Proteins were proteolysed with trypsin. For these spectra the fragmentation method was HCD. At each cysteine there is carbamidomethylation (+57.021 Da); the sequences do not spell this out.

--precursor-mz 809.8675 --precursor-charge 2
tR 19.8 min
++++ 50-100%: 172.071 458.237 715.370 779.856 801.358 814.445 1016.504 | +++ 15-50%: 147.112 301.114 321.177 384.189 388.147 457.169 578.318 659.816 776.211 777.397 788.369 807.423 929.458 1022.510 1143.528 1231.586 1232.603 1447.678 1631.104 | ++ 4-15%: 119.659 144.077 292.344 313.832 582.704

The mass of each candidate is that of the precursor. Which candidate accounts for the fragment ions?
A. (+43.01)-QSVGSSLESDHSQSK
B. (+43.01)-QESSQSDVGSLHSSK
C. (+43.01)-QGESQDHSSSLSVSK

Candidate B: (+43.01)-QESSQSDVGSLHSSK. b and y ions matched in the spectrum: 4 for A, 13 for B and 3 for C.

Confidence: very strong
Marked peaks:
144.077	a1
147.112	y1
172.071	b1
301.114	b2
321.177	y3
388.147	b3
457.169	b4-18
458.237	y4
659.816	y13^2+
715.370	y7
801.358	precursor-17^2+
814.445	y8
929.458	y9
1016.504	y10
1231.586	y12
1447.678	y14